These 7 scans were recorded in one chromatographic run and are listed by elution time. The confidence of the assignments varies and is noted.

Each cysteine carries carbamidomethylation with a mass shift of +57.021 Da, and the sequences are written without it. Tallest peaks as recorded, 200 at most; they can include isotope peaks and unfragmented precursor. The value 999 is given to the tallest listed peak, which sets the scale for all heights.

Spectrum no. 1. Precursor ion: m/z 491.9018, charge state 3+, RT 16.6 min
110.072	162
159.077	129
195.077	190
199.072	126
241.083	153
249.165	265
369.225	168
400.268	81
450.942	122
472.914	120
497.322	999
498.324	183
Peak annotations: y3+ +PRK 400.268; y4+ +P 497.322; y4++ 249.165; b2-H2O+ 241.083; internal-TG 159.077; y4+ M+1 498.324
Best match: EEDTATGTGDPPRK 0.60

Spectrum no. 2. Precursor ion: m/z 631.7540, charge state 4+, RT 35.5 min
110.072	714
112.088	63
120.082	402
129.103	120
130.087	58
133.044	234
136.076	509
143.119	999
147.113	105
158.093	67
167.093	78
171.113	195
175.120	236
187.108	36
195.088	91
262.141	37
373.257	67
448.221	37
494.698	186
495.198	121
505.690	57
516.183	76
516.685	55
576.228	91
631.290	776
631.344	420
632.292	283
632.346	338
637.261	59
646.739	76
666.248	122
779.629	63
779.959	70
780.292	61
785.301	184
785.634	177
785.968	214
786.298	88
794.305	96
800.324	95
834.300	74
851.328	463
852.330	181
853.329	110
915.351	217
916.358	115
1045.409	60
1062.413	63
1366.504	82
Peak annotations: y1+ +R 175.120; y5+ 666.248; y6+ +Q 794.305; y7+ +G 851.328; y8++ +H 494.698; y9+ +G 1045.409; y11++ +CS 646.739; y19+++ 785.301; b2+ +AV 171.113; y1-NH3+ 158.093; y7-NH3+ 834.300; a2+ 143.119; internal-GH-CO 167.093; internal-GH 195.088; imm H 110.072; imm R-NH3 112.088; imm F 120.082; imm C(cam) 133.044; imm Y 136.076; y8++ M+1 495.198; y19+++ M+1 785.634; y19+++ M+2 785.968; y19+++ M+3 786.298; y7+ M+1 852.330; y7+ M+2 853.329
Best match: AVYDRYSDDFCSGHGQCNCGR 0.90
Theoretical neutral mass: 2522.9750 Da

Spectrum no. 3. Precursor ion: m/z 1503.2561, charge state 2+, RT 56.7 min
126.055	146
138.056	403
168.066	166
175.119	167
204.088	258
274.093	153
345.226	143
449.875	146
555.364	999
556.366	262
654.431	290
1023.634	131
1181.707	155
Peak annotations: y1+ +R 175.119; y3+ +AV 345.226; y5+ +PI 555.364; y6+ +V 654.431; y10+ 1023.634; y12+ +GT 1181.707; y5+ M+1 556.366
Best match: LSSGSVSETQNFEQNTDGTGQAIVPIAVR 0.60

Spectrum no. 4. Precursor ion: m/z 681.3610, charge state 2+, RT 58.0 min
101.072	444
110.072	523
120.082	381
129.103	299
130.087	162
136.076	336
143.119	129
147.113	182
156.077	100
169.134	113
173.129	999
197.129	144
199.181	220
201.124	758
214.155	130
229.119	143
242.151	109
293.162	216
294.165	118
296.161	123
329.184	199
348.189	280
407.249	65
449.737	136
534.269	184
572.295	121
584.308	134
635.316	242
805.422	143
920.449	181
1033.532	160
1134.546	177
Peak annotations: y1+ +K 147.113; y4+ +GGS 348.189; y5+ +W 534.269; y6+ +T 635.316; y8+ +GL 805.422; y9+ +D 920.449; y10+ +L 1033.532; b2+ +SI 201.124; b3+ +Q 329.184; y1-H2O+ 129.103; y1-NH3+ 130.087; y11-H2O++ 572.295; a2+ 173.129; internal-IQ-CO 214.155; internal-LD 229.119; internal-IQ 242.151; imm Q 101.072
Best match: SIQLDGLTWGGSK 0.99
Theoretical neutral mass: 1360.6987 Da

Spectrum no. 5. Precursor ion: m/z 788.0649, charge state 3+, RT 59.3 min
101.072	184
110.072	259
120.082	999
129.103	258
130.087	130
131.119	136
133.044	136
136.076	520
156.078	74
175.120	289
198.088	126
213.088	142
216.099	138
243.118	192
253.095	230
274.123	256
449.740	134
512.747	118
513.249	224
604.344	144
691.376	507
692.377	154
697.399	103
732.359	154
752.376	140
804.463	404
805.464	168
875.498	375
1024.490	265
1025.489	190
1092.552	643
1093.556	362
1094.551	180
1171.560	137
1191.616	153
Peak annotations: y1+ +R 175.120; y5+ 604.344; y6+ +S 691.376; y7+ +L 804.463; y8+ +A 875.498; y10+ +GC 1092.552; y11+ +V 1191.616; b4+ 513.249; b7+ +PAA 752.376; b10+ +SQG 1024.490; b10++ 512.747; b11+ +F 1171.560; internal-SQ-H2O 198.088; internal-DP 213.088; internal-SQ 216.099; internal-HD 253.095; imm Q 101.072; imm H 110.072; imm F 120.082; imm C(cam) 133.044; y6+ M+1 692.377; y7+ M+1 805.464; b10+ M+1 1025.489; y10+ M+1 1093.556; y10+ M+2 1094.551
Best match: FLHDPAASQGFVGCALSSTIQR 0.90
Theoretical neutral mass: 2361.1536 Da

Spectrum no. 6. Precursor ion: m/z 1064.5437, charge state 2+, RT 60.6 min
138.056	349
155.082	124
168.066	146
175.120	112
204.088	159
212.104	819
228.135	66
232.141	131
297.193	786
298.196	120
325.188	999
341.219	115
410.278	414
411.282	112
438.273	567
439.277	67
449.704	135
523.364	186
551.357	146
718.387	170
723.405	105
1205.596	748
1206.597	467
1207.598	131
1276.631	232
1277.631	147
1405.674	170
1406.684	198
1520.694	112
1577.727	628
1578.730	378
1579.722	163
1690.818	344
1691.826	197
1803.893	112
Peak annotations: y1+ +R 175.120; y2+ +G 232.141; y7+ 718.387; y11+ 1205.596; y12+ +A 1276.631; y13+ +E 1405.674; y14+ +D 1520.694; y15+ +G 1577.727; y16+ +L 1690.818; y17+ +L 1803.893; b2+ +PG 155.082; b3+ +G 212.104; b4+ +L 325.188; b5+ +L 438.273; b6+ +L 551.357; b8+ +GD 723.405; a4+ 297.193; a5+ 410.278; a6+ 523.364; internal-GGL 228.135; internal-GGLL 341.219; a4+ M+1 298.196; a5+ M+1 411.282; b5+ M+1 439.277; y11+ M+1 1206.597; y11+ M+2 1207.598; y12+ M+1 1277.631; y13+ M+1 1406.684; y15+ M+1 1578.730; y15+ M+2 1579.722; y16+ M+1 1691.826
Best match: PGGLLLGDEAPNFEANTTVGR 0.99
Theoretical neutral mass: 2127.0596 Da

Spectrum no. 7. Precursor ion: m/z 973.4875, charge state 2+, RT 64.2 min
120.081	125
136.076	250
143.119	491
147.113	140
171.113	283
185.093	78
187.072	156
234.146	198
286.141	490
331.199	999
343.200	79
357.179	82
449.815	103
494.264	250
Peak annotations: y1+ +K 147.113; y2+ +S 234.146; y3+ +P 331.199; y4+ +Y 494.264; b2+ +GI 171.113; b3+ +D 286.141; b4+ +A 357.179; a2+ 143.119; internal-PS 185.093; internal-DA 187.072; internal-QTI 343.200; imm F 120.081; imm Y 136.076
Best match: GIDASDYQTIQIFYPSK 0.90
Theoretical neutral mass: 1944.9469 Da

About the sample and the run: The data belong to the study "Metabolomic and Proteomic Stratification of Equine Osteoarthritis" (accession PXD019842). Biological source: Equus caballus. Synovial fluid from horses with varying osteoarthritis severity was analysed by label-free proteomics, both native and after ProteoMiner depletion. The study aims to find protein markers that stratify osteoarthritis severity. Sample details: material: synovial fluid; extract: ProteoMiner depleted. Proteins were cut into peptides with trypsin. What were the spectra measured on? Q Exactive.